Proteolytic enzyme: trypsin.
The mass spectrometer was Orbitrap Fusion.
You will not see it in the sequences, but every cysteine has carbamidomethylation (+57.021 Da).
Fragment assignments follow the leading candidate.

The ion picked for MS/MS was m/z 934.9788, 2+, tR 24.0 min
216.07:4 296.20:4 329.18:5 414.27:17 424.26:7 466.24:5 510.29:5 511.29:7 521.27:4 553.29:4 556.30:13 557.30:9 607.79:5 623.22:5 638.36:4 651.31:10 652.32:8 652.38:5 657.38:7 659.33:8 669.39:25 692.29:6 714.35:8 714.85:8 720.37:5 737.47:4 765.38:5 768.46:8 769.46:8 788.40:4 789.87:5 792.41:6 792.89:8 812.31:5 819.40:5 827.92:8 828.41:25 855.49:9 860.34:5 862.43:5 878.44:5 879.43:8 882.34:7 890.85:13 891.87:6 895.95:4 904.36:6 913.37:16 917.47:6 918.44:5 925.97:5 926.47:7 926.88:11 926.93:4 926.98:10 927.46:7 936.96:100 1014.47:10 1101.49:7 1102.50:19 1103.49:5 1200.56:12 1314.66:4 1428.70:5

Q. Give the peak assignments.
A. 466.24 is y4, 651.31 is y6, 1014.47 is y9, 1101.49 is y10, 1200.56 is y11, 714.35 is y13 2+, 792.41 is y15 2+, 827.92 is y16 2+, 878.44 is y17 2+, 556.30 is b6, 669.39 is b7, 768.46 is b8, 855.49 is b9, 819.40 is y16-NH3 2+, 424.26 is b5-H2O, 925.97 is prec-H2O 2+, 926.47 is prec-NH3 2+, 714.85 is y13 2+ 13C

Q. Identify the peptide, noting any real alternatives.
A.
- LTAGVNIVSPEHGQTSMK (99%)